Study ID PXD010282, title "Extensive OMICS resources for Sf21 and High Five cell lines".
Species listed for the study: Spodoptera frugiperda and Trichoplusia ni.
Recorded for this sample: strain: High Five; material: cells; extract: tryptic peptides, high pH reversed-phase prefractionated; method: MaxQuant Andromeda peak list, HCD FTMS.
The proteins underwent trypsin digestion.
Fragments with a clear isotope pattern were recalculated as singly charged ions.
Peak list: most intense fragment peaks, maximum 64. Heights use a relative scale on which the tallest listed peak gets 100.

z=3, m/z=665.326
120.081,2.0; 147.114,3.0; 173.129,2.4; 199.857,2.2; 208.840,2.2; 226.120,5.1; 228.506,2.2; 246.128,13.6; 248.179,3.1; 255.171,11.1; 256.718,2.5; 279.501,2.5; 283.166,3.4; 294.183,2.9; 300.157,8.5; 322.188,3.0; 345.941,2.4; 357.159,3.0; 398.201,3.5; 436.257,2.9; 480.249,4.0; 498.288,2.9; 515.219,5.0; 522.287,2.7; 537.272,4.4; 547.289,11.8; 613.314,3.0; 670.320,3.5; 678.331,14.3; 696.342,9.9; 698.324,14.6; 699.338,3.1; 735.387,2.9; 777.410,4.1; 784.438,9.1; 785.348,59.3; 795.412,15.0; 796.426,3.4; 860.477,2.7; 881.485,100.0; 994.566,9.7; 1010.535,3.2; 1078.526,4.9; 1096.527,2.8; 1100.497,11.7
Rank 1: EPLPQMVVDSISSMTTMK (fairly confident)
Theoretical neutral mass: 1992.9570 Da
Backbone bonds with an ion: 8 of 17
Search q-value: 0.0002
Species: Trichoplusia ni
Order not shown by the fragments: E1-M6, D9-S10, S13-M14, T15-M17
Peak annotations:
y1	147.11
y4	480.25
y6	698.32
y7	785.35
y10	1100.50
b6	696.34
b7	795.41
b10	1096.53
b5-H2O	547.29
b6-H2O	678.33
b7-H2O	777.41
b10-H2O	1078.53
int(PQM)	357.16
int(PLPQ)	436.26
int(PQMVVD)	670.32